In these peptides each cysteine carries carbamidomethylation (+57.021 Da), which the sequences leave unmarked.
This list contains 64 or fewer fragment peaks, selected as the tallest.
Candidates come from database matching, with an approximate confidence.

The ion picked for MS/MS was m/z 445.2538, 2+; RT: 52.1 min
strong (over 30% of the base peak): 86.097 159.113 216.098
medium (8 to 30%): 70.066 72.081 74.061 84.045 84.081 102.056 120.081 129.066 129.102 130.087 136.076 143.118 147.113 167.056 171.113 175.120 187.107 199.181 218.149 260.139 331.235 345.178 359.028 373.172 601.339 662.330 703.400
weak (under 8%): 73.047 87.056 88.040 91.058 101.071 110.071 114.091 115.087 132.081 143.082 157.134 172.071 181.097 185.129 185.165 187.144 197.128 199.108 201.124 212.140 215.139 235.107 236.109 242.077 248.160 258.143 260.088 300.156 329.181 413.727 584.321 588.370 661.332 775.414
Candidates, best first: {"SVDSGILAK": "98%"}
Modifications: none
Intensity explained: 56%
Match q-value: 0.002
Source protein: DNA polymerase alpha subunit B (div-1, Q21625)
Residues: 60-68
Taxon: Caenorhabditis elegans
Measured neutral mass: 888.493 Da
Order taken from the database: S1-V2, S4-I6
Marked peaks: y1 = 147.11; y2 = 218.15; y3 = 331.24; y6 = 588.37; y7 = 703.40; b2 = 187.11; y1-H2O = 129.10; y1-NH3 = 130.09; y2-NH3 = 201.12; a2 = 159.11; int(GI-CO) = 143.12; int(LA-CO) = 157.13; int(GI) = 171.11; int(LA) = 185.13; int(DSG-H2O) = 242.08; int(SGI) = 258.14; int(DSG) = 260.09; int(DSGI) = 373.17; imm(V) = 72.08; imm(K-NH3) = 84.08; imm(L/I) = 86.10; imm(D) = 88.04

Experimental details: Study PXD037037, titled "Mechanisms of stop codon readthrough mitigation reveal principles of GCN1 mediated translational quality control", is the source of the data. Species listed for the study: Caenorhabditis elegans and Homo sapiens. enzyme=trypsin. Note that the data were acquired on Q Exactive HF with HCD fragmentation.